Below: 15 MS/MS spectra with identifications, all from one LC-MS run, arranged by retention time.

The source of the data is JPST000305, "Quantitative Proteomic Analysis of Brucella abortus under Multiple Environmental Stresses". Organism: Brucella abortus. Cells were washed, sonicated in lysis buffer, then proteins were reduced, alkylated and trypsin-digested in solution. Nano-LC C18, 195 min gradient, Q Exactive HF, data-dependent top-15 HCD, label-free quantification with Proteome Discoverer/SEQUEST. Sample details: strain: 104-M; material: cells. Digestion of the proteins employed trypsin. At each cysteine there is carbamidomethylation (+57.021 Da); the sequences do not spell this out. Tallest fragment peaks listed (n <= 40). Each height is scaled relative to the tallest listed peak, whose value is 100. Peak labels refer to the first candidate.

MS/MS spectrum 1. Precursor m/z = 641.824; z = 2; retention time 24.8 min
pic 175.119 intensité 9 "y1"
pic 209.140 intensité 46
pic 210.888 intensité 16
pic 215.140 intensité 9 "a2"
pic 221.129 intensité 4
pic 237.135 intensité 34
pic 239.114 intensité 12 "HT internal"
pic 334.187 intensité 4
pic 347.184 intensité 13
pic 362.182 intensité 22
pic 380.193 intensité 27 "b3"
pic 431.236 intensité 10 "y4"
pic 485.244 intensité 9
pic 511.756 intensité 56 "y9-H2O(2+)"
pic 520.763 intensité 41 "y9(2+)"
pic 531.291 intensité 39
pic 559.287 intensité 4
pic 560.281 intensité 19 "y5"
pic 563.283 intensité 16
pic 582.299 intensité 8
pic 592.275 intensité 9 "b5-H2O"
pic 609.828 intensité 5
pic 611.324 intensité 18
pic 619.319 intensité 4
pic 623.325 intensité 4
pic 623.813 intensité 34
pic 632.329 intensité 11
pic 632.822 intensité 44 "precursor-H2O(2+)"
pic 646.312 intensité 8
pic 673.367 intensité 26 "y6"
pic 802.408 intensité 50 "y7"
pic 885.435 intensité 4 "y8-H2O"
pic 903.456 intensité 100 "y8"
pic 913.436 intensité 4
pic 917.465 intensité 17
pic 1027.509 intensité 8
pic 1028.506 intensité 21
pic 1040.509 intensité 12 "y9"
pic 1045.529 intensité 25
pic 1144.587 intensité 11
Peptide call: ELHTELEQAGR
Est. probability: 0.99
Runners-up: none in contention
Cleavages seen: 7 of 10 | Species: Brucella abortus

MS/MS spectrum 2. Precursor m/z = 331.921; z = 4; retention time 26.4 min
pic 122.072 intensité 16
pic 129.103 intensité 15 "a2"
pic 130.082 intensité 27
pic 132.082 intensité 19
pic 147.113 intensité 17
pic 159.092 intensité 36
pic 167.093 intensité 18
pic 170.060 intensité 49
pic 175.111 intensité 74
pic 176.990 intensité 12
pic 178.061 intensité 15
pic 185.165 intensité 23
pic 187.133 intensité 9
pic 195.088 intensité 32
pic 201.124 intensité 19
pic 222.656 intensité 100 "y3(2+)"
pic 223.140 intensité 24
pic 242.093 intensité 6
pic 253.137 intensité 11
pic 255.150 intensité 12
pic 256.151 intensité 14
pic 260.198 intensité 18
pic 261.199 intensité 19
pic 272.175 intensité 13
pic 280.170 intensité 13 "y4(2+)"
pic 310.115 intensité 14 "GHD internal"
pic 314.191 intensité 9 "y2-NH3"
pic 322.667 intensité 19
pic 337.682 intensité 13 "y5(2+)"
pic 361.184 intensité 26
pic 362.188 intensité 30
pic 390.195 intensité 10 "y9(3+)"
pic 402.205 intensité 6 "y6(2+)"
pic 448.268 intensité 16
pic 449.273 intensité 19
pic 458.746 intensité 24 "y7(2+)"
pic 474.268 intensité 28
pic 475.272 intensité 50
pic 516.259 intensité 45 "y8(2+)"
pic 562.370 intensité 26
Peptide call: VGHDLEDDIRR
Est. probability: 0.99
Runners-up: none in contention
Cleavages seen: 7 of 10 | Species: Brucella abortus

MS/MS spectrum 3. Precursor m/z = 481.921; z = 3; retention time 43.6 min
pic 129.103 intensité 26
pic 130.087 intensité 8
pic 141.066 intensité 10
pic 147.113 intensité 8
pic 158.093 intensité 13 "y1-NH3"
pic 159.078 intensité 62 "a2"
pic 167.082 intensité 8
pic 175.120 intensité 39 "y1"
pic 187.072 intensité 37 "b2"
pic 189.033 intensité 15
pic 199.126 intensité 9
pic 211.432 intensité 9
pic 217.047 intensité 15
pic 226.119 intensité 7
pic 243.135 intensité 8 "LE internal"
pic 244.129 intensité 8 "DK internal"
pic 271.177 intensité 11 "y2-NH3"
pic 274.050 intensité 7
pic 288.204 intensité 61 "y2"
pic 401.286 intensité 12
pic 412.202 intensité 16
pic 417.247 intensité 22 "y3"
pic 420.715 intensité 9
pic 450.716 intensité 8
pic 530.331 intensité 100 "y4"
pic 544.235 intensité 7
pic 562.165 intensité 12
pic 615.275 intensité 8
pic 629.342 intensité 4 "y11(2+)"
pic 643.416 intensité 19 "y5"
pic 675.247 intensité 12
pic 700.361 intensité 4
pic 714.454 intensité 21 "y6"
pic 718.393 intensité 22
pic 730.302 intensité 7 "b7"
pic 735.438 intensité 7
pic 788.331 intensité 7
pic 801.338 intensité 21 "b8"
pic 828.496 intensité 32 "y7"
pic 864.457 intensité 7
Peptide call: DAADDKNAILEIR
Est. probability: 0.99
Runners-up: none in contention
Cleavages seen: 8 of 12 | Species: Brucella abortus

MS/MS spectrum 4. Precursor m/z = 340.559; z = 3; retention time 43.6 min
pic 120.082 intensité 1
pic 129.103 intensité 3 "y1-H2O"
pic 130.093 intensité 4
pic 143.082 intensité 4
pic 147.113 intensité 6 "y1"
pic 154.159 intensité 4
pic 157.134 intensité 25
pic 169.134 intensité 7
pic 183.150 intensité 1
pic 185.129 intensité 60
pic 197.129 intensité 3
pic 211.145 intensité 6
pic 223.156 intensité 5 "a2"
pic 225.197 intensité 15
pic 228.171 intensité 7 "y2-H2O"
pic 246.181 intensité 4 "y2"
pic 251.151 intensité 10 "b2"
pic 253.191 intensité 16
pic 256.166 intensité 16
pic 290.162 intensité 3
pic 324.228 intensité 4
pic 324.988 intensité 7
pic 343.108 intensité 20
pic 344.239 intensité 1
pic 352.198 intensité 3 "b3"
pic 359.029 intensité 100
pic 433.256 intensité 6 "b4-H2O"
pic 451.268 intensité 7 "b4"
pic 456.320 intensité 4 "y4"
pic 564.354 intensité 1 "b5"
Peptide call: HITVILPVK
Est. probability: 0.90
Runners-up: none in contention
Cleavages seen: 6 of 8 | Species: Brucella abortus

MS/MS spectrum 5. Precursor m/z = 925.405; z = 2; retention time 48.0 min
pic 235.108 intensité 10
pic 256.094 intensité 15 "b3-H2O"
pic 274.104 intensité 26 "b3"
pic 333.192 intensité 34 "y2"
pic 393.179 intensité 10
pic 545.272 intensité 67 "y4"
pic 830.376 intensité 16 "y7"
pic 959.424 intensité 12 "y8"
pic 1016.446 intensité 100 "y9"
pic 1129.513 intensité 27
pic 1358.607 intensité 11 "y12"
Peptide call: ASDFADNLGEGNNPDWK
Est. probability: 0.99
Runners-up: none in contention
Cleavages seen: 7 of 16 | Species: Brucella abortus

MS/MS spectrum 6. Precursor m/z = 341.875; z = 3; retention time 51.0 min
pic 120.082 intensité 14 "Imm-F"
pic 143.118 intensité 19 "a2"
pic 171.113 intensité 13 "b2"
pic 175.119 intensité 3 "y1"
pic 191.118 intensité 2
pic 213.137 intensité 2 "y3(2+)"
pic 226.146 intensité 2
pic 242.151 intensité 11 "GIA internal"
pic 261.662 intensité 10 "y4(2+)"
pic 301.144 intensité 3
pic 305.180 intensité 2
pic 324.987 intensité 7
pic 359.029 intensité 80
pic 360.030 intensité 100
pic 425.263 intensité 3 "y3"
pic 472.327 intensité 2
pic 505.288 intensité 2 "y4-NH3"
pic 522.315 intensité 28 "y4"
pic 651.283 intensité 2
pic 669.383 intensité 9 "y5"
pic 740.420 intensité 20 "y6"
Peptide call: IGIAFPHIR
Est. probability: 0.99
Runners-up: none in contention
Cleavages seen: 6 of 8 | Species: Brucella abortus

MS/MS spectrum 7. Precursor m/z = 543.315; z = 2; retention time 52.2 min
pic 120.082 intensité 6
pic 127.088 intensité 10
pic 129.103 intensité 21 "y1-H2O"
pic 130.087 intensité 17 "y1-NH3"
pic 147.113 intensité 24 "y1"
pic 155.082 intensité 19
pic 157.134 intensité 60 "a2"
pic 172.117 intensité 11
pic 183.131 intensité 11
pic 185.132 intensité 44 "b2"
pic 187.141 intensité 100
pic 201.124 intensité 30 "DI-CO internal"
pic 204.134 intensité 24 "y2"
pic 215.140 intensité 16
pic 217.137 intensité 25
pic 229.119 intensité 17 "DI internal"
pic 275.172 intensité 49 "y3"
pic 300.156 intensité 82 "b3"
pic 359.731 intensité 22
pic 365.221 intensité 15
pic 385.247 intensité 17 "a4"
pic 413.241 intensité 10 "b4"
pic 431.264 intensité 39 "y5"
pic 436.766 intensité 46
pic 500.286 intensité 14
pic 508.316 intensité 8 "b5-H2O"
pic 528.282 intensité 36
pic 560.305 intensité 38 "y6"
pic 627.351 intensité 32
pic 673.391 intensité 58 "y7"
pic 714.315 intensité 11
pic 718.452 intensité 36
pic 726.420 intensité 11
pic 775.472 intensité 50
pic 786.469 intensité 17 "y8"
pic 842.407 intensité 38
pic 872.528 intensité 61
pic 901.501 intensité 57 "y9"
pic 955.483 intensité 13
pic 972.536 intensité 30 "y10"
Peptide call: LADILEGVAGK
Est. probability: 0.99
Runners-up: none in contention
Cleavages seen: 9 of 10 | Species: Brucella abortus

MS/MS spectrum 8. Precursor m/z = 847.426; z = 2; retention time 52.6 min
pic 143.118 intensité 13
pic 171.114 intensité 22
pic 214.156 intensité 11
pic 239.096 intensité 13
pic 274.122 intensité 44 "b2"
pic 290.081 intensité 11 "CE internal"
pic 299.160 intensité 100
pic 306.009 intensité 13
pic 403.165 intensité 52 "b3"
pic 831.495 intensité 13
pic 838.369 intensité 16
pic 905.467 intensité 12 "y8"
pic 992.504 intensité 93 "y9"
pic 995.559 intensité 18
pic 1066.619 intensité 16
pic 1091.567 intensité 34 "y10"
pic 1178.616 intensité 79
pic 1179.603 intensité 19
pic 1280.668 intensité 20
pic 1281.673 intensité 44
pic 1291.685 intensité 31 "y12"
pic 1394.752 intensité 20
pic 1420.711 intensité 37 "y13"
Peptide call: LCELSVSSQVESLSR
Est. probability: 0.90
Runners-up: none in contention
Cleavages seen: 5 of 14 | Species: Brucella abortus

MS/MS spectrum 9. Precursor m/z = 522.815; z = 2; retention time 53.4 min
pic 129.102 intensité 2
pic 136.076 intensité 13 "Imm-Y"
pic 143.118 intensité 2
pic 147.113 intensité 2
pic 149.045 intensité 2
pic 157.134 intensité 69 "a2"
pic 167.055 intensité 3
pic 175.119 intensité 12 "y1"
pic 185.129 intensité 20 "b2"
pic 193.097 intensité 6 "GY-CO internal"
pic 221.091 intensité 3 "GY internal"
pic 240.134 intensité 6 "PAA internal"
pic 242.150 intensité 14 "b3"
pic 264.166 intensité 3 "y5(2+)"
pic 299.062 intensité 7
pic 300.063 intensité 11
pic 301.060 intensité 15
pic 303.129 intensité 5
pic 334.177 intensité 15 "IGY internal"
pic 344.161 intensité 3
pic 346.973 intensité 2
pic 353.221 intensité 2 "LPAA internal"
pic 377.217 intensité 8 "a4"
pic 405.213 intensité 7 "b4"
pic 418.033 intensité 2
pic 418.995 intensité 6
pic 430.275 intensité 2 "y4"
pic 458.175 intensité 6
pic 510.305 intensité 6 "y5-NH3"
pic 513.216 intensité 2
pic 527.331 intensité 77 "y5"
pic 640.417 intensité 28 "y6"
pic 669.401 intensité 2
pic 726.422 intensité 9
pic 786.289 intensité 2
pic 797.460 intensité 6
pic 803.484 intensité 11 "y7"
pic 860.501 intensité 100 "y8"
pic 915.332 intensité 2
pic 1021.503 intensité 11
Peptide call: AIGYLPAALR
Est. probability: 0.99
Runners-up: none in contention
Cleavages seen: 6 of 9 | Species: Brucella abortus

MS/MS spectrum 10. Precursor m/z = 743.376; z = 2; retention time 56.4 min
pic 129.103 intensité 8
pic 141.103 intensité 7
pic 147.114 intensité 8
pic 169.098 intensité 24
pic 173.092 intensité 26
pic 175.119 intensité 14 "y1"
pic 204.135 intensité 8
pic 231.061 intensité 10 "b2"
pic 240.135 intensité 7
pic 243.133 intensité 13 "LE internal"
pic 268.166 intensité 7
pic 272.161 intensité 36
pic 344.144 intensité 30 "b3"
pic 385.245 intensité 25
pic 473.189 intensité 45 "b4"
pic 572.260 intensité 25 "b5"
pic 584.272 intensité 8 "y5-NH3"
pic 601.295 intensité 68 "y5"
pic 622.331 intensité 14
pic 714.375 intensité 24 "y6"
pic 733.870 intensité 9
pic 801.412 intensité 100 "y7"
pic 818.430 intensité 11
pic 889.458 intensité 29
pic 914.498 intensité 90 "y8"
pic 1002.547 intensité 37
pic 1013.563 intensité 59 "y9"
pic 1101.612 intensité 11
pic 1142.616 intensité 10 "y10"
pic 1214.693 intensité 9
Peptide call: DDLEVISIPEAER
Est. probability: 0.99
Runners-up: none in contention
Cleavages seen: 8 of 12 | Species: Brucella abortus
Likely interfering peptide: TAVLVLADGTVIEGK [z=2] - y1 147.11, b2 173.09, y2 204.14, b3 272.16, b4 385.25, y8 818.43, y10 1002.55, y11 1101.61, y12 1214.69

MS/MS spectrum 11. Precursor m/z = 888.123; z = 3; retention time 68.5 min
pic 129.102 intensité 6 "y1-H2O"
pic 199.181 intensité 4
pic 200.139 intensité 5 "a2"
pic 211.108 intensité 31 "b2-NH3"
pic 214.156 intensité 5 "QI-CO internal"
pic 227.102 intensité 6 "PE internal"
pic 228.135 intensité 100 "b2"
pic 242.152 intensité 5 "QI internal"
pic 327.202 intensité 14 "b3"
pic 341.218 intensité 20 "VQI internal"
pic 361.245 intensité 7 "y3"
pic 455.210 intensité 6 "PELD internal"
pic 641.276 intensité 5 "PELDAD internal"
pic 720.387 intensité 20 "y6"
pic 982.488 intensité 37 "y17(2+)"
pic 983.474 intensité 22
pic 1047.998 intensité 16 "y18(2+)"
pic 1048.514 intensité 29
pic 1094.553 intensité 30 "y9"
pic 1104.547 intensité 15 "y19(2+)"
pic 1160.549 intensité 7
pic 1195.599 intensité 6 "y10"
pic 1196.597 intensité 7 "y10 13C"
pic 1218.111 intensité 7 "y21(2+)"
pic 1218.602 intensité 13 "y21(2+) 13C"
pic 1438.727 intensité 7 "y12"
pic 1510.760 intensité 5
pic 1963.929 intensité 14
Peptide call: VQVQIMPELDADKTPYNPFDLTK
Est. probability: 0.90
Runners-up: none in contention
Cleavages seen: 10 of 22 | Species: Brucella abortus

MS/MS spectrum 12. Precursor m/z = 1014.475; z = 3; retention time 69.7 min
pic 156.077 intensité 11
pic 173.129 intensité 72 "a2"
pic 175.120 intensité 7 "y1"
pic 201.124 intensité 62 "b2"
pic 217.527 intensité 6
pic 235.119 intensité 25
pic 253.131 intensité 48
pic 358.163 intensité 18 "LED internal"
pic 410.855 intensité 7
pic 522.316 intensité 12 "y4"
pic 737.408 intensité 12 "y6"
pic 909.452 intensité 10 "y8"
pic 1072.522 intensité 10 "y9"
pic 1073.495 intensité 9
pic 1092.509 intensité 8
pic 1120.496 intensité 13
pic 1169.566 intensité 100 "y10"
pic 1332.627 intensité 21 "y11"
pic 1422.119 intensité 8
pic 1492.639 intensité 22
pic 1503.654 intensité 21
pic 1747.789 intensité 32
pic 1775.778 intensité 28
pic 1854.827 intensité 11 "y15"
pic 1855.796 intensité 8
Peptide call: TVLEDMLGTQVTNFCYPYGDNTPIHR
Est. probability: 0.90
Runners-up: none in contention
Cleavages seen: 9 of 25 | Species: Brucella abortus

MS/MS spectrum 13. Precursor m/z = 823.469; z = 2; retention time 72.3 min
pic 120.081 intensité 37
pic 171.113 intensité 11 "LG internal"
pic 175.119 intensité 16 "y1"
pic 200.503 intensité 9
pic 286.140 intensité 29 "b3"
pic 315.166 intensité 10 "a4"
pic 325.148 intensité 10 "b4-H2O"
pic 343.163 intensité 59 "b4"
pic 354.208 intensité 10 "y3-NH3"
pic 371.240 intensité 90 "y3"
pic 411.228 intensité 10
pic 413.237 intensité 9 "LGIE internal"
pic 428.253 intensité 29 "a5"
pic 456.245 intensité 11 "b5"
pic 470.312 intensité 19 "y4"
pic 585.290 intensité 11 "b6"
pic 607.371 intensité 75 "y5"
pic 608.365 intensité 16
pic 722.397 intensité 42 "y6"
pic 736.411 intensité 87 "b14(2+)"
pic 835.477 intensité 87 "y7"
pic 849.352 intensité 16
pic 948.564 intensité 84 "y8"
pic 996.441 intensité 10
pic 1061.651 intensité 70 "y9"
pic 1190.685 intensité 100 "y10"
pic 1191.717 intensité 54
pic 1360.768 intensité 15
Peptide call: GDLGIELILDHVPVR
Est. probability: 0.99
Runners-up: none in contention
Cleavages seen: 11 of 14 | Species: Brucella abortus

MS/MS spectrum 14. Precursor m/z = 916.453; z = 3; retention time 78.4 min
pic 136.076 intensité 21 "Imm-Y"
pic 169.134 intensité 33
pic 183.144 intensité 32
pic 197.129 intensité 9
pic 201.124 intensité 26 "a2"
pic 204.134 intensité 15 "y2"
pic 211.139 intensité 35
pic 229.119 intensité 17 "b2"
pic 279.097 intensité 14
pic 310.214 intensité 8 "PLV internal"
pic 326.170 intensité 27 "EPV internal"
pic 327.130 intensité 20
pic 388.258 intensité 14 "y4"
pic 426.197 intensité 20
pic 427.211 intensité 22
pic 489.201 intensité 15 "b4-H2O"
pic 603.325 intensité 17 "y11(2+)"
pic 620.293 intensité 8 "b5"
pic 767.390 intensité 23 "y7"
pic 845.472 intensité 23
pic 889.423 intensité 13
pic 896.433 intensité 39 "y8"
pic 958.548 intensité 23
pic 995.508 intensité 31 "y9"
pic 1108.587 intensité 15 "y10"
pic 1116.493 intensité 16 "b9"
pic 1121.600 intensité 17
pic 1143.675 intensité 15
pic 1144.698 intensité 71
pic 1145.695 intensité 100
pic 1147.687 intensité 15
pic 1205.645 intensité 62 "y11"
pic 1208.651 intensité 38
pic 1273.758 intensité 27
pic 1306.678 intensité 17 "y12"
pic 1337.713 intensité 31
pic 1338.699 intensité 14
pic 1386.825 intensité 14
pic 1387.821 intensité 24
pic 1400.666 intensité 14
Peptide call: EVYDLYGFEPVETPLVEYTDALGK
Est. probability: 0.90
Runners-up: none in contention
Cleavages seen: 11 of 23 | Species: Brucella abortus

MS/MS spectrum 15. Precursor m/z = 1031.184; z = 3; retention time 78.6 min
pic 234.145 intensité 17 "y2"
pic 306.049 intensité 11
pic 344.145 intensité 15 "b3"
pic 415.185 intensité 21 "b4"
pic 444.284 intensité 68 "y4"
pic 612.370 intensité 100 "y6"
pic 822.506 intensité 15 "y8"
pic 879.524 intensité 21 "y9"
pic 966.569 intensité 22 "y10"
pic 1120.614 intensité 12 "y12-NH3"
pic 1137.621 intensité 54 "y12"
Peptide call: DLDALGFNLVGFGCTTCIGNSGPLPAPISK
Est. probability: 0.90
Runners-up: none in contention
Cleavages seen: 9 of 29 | Species: Brucella abortus